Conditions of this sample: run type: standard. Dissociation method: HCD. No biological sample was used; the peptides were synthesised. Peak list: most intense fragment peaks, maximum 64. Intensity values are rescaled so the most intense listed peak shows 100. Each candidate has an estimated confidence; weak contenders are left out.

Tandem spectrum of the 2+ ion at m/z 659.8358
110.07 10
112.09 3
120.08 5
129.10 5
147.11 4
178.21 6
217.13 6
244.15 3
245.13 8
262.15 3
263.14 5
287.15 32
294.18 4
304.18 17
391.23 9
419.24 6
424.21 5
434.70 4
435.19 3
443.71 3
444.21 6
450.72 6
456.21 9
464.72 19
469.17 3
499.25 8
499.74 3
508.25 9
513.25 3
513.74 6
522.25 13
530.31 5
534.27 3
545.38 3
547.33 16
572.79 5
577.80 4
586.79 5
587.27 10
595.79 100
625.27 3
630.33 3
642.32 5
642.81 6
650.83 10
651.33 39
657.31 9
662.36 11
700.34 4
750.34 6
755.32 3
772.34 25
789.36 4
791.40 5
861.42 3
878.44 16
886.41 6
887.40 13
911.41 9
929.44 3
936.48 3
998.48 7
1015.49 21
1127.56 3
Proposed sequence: FRHSEDRPFK
Chance of being right: 0.99
Calculated monoisotopic mass: 1317.6578 Da
Mass error: -0.6 ppm
Precursor neutral mass: 1317.657 Da
Assignments: 147.11 [y1], 294.18 [y2], 391.23 [y3], 547.33 [y4], 662.36 [y5], 791.40 [y6], 878.44 [y7], 1015.49 [y8], 508.25 [y8^2+], 304.18 [b2], 657.31 [b5], 772.34 [b6], 464.72 [b7^2+], 513.25 [b8^2+], 586.79 [b9^2+], 129.10 [y1-H2O], 530.31 [y4-NH3], 861.42 [y7-NH3], 998.48 [y8-NH3], 499.25 [y8-H2O^2+], 499.74 [y8-NH3^2+], 577.80 [y9-NH3^2+], 287.15 [b2-NH3], 424.21 [b3-NH3], 755.32 [b6-NH3], 911.41 [b7-NH3], 456.21 [b7-NH3^2+], 650.83 [precursor-H2O^2+], 651.33 [precursor-NH3^2+], 217.13 [internal PF-CO], 245.13 [internal PF], 469.17 [internal HSED], 110.07 [immonium H], 112.09 [immonium R-NH3], 120.08 [immonium F]